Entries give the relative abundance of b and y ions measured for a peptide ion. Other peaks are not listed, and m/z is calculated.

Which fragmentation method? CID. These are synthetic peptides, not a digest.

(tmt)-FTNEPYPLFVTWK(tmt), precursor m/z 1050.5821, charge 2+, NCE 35
376.276   130 y1
377.239   80 b1
478.286   60 b2
560.342   10 y7++
562.355   190 y2
592.329   190 b3
663.403   340 y3
721.372   659 b4
762.471   180 y4
818.425   80 b5
909.540   180 y5
981.488   380 b6
1022.624   80 y6
1078.541   10 b7
1119.676   480 y7
1191.625   160 b8
1282.740   50 y8
1338.693   150 b9
1379.792   999 y9
1437.762   260 b10
1508.835   80 y10
1538.809   120 b11
1622.878   80 y11
1723.926   130 y12
1724.889   90 b12

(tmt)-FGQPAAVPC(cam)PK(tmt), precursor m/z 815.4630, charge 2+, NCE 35
376.276   40 y1
377.239   40 b1
434.260   60 b2
450.762   50 y6++
473.328   280 y2
534.807   120 y8++
562.319   380 b3
633.359   30 y3
659.371   20 b4
730.409   999 b5
801.446   260 b6
829.480   90 y5
900.517   619 y6
971.555   20 y7
1068.607   400 y8
1157.598   90 b9
1253.687   50 y10
1254.650   10 b10

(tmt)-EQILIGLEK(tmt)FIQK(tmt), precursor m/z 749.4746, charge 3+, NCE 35
359.213   230 b1
376.276   290 y1
487.271   430 b2
504.334   410 y2
561.376   929 y5++
600.355   400 b3
617.418   340 y3
625.897   250 y6++
682.439   160 y7++
710.950   999 y8++
713.440   490 b4
741.968   250 b9++
764.487   320 y4
767.492   509 y9++
815.503   719 b10++
824.034   400 y10++
826.524   490 b5
872.045   619 b11++
880.576   380 y11++
883.545   160 b6
936.074   719 b12++
944.605   759 y12++
996.629   110 b7
1121.745   60 y5
1125.672   210 b8
1250.787   50 y6
1420.893   80 y8
1533.977   30 y9
1647.061   10 y10

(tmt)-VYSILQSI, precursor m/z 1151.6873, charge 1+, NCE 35
329.239   40 b1
492.302   110 b2
579.334   300 b3
692.418   559 b4
805.502   679 b5
823.456   50 y7
933.561   999 b6
1020.593   609 b7

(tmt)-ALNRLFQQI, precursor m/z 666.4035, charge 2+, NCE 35
260.160   50 y2
301.207   240 b1
342.721   180 b4++
388.219   30 y3
399.263   90 b5++
414.291   210 b2
472.798   210 b6++
528.334   260 b3
535.287   40 y4
536.827   509 b7++
600.856   999 b8++
648.372   60 y5
684.435   140 b4
797.519   120 b5
804.473   90 y6
918.516   270 y7
944.588   240 b6
1031.600   360 y8
1072.646   310 b7
1200.705   20 b8

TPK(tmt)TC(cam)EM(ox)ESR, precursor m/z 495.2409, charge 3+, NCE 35
175.119   10 y1
199.108   20 b2
262.151   130 y2
269.618   60 y4++
278.686   60 b3++
329.210   50 b4++
391.194   40 y3
409.226   50 b5++
414.155   20 y6++
464.679   100 y7++
473.747   999 b6++
538.229   90 y4
556.366   60 b3
611.786   130 b8++
643.308   100 y8++
655.302   20 b9++
657.413   10 b4
667.272   120 y5
691.834   40 y9++
827.302   60 y6
928.350   30 y7

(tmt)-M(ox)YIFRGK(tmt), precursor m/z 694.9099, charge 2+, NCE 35
368.737   30 y4++
376.276   260 y1
377.206   380 b1
425.279   100 y5++
433.297   999 y2
478.765   60 b5++
506.811   310 y6++
507.276   330 b6++
540.269   170 b2
589.398   400 y3
653.353   579 b3
736.467   460 y4
800.421   100 b4
849.551   380 y5
956.523   290 b5
1012.614   849 y6
1013.544   509 b6

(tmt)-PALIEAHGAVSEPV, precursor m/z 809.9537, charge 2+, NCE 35
481.287   63 b7++
509.798   168 b8++
511.344   32 b3
530.282   11 y5
545.316   410 b9++
594.851   463 b10++
624.428   42 b4
638.367   116 b11++
658.341   11 y7
702.888   999 b12++
751.414   126 b13++
753.471   126 b5
795.400   21 y8
824.508   95 b6
866.437   32 y9
961.567   95 b7
995.479   11 y10
1018.588   21 b8
1089.625   42 b9
1188.694   53 b10
1275.726   21 b11
1404.768   74 b12